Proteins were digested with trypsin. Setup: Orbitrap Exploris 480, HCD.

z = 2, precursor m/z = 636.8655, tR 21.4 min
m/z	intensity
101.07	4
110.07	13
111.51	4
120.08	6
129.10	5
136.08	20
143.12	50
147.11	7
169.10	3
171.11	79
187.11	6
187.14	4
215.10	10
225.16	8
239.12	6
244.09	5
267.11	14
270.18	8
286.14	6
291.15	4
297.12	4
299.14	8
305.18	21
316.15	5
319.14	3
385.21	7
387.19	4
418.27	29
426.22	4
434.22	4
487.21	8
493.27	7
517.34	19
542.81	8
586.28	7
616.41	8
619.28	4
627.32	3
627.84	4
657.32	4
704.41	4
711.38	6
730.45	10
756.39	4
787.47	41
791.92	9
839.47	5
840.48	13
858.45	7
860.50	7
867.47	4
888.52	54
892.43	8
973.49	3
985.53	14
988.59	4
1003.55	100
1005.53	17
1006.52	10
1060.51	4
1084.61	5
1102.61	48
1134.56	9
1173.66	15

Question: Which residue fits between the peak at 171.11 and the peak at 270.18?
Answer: The spacing comes out at 99.07. That corresponds to valine (V), residue mass 99.07.

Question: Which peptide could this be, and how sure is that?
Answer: VAVDTGNVVLGTK
Estimated confidence: 0.99

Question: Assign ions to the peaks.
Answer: 129.10 -> y_1-H2O, 143.12 -> a_2, 147.11 -> y_1, 171.11 -> b_2, 187.11 -> internal VD-CO, 215.10 -> internal VD, 270.18 -> b_3, 286.14 -> internal AVD, 305.18 -> y_3, 316.15 -> internal VDT, 385.21 -> b_4, 387.19 -> internal AVDT, 418.27 -> y_4, 493.27 -> y_10-H2O++, 517.34 -> y_5, 542.81 -> y_11-H2O++, 616.41 -> y_6, 657.32 -> b_7, 730.45 -> y_7, 756.39 -> b_8, 787.47 -> y_8, 888.52 -> y_9, 985.53 -> y_10-H2O, 1003.55 -> y_10, 1084.61 -> y_11-H2O, 1102.61 -> y_11, 1173.66 -> y_12

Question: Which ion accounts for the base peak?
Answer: That peak, m/z 1003.55, is y_10: the last 10 residues (DTGNVVLGTK), charge 1+.

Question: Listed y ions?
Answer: y1, y3, y4, y5, y6, y7, y8, y9, y10, y11 and y12.